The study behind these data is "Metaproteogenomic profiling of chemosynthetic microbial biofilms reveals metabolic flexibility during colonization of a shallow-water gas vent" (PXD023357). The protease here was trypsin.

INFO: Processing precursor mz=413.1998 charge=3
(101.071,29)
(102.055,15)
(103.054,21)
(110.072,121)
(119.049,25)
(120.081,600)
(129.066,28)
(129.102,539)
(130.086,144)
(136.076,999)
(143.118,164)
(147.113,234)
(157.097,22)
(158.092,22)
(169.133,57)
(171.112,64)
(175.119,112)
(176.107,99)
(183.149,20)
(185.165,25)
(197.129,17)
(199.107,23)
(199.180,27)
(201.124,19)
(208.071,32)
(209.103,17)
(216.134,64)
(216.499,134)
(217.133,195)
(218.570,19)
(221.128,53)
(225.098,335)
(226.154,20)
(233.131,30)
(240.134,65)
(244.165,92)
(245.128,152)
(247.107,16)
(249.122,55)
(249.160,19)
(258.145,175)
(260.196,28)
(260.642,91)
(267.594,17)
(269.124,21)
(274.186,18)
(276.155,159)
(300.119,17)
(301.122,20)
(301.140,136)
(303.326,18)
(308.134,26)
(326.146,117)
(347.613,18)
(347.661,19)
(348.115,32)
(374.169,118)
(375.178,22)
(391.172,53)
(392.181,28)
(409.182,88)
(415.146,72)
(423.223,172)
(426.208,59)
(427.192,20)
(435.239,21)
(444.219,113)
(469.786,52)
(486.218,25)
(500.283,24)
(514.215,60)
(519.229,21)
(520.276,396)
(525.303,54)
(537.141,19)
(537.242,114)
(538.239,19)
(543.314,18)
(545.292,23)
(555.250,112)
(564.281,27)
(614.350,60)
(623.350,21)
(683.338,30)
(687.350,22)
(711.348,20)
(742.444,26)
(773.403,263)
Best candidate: SHTTQYPFEK
Estimated probability: 99%
Not ruled out: none in contention
PTMs: none; Chemical formula: C56H80N14O18; Monoisotopic mass: 1236.5775 Da; Mass error: +0.1 ppm; Intensity explained: 64%
Fragment matches: y1 (147.11); y2 (276.16); y3 (423.22); y4 (520.28); y4^2+ (260.64); y5 (683.34); b2 (225.10); b3 (326.15); b4 (427.19); b5 (555.25); y1-H2O (129.10); y1-NH3 (130.09); y2-H2O (258.15); b3-H2O (308.13); b4-H2O (409.18); b5-H2O (537.24); b5-H2O^2+ (269.12); internal-PF-CO (217.13); internal-PF (245.13); internal-PFE (374.17); imm. Q (101.07); imm. E (102.06); imm. H (110.07); imm. F (120.08); imm. Y (136.08)